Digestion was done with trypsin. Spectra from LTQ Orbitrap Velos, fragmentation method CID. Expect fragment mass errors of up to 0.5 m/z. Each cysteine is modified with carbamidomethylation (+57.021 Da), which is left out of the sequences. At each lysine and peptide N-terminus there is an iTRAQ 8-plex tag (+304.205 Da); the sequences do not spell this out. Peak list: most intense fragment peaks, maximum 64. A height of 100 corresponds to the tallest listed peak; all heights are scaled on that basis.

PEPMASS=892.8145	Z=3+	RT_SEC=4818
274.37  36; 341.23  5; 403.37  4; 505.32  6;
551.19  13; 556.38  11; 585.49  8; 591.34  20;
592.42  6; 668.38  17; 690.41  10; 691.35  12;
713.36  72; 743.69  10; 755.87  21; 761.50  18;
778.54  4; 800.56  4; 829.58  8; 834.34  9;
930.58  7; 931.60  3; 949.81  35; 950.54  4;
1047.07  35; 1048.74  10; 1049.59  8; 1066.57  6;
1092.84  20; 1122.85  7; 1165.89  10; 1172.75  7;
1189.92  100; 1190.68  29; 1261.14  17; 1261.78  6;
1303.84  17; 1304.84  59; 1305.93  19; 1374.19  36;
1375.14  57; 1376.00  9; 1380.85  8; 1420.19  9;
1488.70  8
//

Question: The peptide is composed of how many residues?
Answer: Residues: 22.

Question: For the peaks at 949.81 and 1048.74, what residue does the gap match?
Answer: Subtraction gives 98.93, which matches the residue mass of valine (V) (99.07).

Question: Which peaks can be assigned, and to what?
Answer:
* 1189.92 = y11
* 1374.19 = b10
* 274.37 = y2
* 949.81 = b6
* 1092.84 = y10
* 591.34 = y5
* 761.50 = y7
* 1303.84 = y12
* 1261.14 = b9
* 743.69 = y7-H2O
* 1048.74 = b7
* 690.41 = y6
* 1049.59 = b7 13C
* 1172.75 = y11-NH3
* 592.42 = y5 13C
* 403.37 = y3

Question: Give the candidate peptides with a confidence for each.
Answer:
- SDVLETVVLINPSDEAVSTEVR [99%]

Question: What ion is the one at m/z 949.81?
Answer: That peak, m/z 949.81, is b6: the first 6 residues (SDVLET), charge 1+.

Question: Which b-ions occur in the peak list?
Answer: b6, b7, b9 and b10.